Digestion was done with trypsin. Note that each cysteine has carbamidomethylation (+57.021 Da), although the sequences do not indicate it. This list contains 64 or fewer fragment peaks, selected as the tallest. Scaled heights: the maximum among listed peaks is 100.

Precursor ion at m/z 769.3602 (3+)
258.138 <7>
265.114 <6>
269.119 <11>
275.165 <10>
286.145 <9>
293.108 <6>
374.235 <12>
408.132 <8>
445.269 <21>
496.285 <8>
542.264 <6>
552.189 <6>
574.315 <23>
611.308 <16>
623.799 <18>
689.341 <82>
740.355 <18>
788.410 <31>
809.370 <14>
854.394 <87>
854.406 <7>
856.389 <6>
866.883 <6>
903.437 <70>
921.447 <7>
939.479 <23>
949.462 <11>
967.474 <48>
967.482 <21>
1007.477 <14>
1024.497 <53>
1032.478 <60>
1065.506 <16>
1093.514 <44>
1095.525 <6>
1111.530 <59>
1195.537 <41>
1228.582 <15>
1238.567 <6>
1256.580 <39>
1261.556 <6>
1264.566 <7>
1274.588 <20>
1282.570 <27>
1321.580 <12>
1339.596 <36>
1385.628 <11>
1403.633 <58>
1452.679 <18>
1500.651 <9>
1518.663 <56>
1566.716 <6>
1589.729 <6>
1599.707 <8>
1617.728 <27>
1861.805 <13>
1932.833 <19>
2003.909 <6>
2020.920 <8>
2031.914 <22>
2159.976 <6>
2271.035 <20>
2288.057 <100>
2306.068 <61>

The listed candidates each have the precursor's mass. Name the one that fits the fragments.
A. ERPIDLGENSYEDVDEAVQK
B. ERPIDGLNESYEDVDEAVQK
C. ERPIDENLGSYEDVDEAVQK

Choice C, ERPIDENLGSYEDVDEAVQK. A count of matched b and y ions gives 24 for A, 24 for B and 30 for C.

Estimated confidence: 99%
Fragment ions: 689.341 = y6+, 903.437 = y8+, 2306.068 = precursor+, 1032.478 = y9+, 1111.530 = b10+, 1403.633 = b12+, 1518.663 = b13+, 1024.497 = b9+, 1093.514 = b10-H2O+, 1195.537 = y10+, 1256.580 = b11-H2O+, 1339.596 = y12+, 788.410 = y7+, 1282.570 = y11+, 1617.728 = b14+, 574.315 = y5+, 939.479 = a8+, 2031.914 = b18+, 445.269 = y4+, 967.482 = b8+, 1274.588 = b11+, 1932.833 = b17+, 1452.679 = y13+, 740.355 = b6+, 611.308 = b5+, 1007.477 = b9-NH3+, 809.370 = b14++, 1861.805 = b16+, 1321.580 = y12-H2O+, 374.235 = y3+, 949.462 = b8-H2O+, 1385.628 = b12-H2O+, 269.119 = b2-NH3+, 275.165 = y2+, 286.145 = b2+, 1500.651 = b13-H2O+, 496.285 = b4+, 2020.920 = y18+, 1599.707 = b14-H2O+, 854.406 = b7+, 1264.566 = y11-H2O+, 1566.716 = y14+, 866.883 = b15++, 2159.976 = b19+, 2003.909 = y18-NH3+, 1589.729 = a14+